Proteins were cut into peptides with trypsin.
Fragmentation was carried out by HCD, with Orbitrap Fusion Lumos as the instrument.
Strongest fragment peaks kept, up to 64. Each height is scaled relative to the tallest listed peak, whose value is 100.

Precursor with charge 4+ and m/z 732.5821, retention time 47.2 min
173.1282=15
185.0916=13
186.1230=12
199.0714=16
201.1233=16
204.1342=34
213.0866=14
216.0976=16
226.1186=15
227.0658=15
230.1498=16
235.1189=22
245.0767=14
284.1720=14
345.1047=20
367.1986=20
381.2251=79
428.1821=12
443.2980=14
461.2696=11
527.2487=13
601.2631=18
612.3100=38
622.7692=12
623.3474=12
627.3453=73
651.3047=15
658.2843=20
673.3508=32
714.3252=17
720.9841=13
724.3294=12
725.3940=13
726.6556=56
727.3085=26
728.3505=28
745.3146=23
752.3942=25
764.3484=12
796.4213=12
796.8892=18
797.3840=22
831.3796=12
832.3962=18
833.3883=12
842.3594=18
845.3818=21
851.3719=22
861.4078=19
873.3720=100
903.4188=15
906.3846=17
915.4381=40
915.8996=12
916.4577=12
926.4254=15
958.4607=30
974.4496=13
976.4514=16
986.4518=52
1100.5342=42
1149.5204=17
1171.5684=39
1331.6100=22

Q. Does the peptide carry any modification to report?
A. Yep: deamidation on N5 and carbamidomethylation on C15.

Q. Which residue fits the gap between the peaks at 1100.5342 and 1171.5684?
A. Gap 71.0342: alanine (A), residue mass 71.0371.

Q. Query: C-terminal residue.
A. That is lysine (K).

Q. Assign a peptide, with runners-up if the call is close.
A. AREEN(deam)GSQLYTTNMC(cam)AGQYEELPHK
Est. probability: 0.95

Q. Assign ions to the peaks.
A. 284.1720 -> y2 +HK | 381.2251 -> y3 +P | 623.3474 -> y5 +EL | 752.3942 -> y6 +E | 1100.5342 -> y9 +GQY | 1171.5684 -> y10 +A | 1331.6100 -> y11 +C(cam) | 601.2631 -> b5 | 658.2843 -> b6 +G | 745.3146 -> b7 +S | 873.3720 -> b8 +Q | 986.4518 -> b9 +L | 1149.5204 -> b10 +Y | 727.3085 -> b7-H2O | 428.1821 -> b8-H2O^2+ | 724.3294 -> b13-H2O^2+ | 845.3818 -> a8 | 958.4607 -> a9

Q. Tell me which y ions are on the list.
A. y2, y3, y5, y6, y9, y10 and y11.

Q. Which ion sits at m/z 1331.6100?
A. The ion y11 gives the peak at m/z 1331.6100; it corresponds to the last 11 residues (CAGQYEELPHK), charge 1+.